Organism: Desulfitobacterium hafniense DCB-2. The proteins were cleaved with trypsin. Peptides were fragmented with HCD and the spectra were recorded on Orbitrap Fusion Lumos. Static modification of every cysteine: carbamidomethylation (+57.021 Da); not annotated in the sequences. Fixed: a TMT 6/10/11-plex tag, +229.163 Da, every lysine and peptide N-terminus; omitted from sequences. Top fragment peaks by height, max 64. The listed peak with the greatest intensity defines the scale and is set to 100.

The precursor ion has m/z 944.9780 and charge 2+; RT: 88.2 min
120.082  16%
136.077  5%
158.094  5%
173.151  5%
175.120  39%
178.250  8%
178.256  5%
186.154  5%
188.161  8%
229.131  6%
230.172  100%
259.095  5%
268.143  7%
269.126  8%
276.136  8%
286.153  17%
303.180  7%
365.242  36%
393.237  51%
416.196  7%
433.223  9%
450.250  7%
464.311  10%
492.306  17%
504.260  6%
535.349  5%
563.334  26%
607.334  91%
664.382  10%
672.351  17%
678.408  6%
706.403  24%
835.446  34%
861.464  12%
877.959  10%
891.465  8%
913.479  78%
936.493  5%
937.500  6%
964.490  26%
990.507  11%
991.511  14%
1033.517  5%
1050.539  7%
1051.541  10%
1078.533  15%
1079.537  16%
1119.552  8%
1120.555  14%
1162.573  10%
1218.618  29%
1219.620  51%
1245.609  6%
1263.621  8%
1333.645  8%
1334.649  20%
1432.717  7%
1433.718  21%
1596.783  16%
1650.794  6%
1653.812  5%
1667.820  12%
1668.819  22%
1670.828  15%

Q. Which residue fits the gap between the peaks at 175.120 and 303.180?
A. Peak-to-peak difference 128.060; matches glutamine (Q), residue mass 128.059.

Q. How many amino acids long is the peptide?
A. Residue count: 13.

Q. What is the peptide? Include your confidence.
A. YVDVEENM[Oxidation]TLFQR
Chance of being right: 99%
Runners-up: none

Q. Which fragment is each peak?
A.
imm F 120.082
imm Y 136.077
y1-17 158.094
y1 175.120
cleaved tag 230.172
int. EE 259.095
int. FQ 276.136
y2-17 286.153
y2 303.180
a1 365.242
b1 393.237
y3-17 433.223
y3 450.250
a2 464.311
b2 492.306
y4 563.334
b3 607.334
y5 664.382
a4 678.408
b4 706.403
b5 835.446
y7-64 861.464
a6 936.493
b6 964.490
y8-64 990.507
a7 1050.539
b7 1078.533
b7+i 1079.537
y9-64 1119.552
y10-64 1218.618
y11-64 1333.645
y12-64 1432.717